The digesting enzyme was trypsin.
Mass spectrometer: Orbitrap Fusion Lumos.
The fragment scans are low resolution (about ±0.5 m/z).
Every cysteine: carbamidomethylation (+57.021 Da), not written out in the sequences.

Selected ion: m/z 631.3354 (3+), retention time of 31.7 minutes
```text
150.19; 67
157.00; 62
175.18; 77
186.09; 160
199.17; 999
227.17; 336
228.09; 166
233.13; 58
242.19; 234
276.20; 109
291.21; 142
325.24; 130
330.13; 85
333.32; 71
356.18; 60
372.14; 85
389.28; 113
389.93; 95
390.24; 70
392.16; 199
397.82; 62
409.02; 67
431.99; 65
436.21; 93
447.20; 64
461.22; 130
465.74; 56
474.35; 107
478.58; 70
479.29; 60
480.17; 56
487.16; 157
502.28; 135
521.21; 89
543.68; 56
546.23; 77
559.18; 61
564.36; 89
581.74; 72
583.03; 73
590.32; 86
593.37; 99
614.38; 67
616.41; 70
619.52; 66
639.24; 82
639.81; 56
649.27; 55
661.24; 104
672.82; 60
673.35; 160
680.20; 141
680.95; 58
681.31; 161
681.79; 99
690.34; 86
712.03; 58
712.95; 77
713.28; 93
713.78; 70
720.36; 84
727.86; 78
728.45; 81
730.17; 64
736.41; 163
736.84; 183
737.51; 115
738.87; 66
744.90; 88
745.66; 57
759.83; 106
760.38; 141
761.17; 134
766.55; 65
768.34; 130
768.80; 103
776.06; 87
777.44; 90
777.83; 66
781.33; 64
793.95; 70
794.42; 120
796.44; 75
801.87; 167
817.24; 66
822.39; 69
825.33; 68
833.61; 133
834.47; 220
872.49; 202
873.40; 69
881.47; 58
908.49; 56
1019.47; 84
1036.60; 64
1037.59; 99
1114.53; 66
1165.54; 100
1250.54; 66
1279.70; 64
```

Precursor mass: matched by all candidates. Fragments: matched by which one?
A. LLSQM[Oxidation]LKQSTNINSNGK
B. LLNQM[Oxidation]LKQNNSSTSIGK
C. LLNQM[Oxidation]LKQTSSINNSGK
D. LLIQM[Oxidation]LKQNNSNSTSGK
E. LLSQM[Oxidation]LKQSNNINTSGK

D, namely LLIQM[Oxidation]LKQNNSNSTSGK.

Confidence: 0.99
Marked peaks: 291.21 = y3, 392.16 = y4, 479.29 = y5, 593.37 = y6, 680.20 = y7, 794.42 = y8, 397.82 = y8(2+), 908.49 = y9, 1036.60 = y10, 583.03 = y11(2+), 639.24 = y12(2+), 713.28 = y13(2+), 833.61 = y15(2+), 227.17 = b2, 728.45 = b6, 801.87 = b14(2+), 186.09 = y2-H2O, 461.22 = y5-H2O, 1019.47 = y10-NH3, 199.17 = a2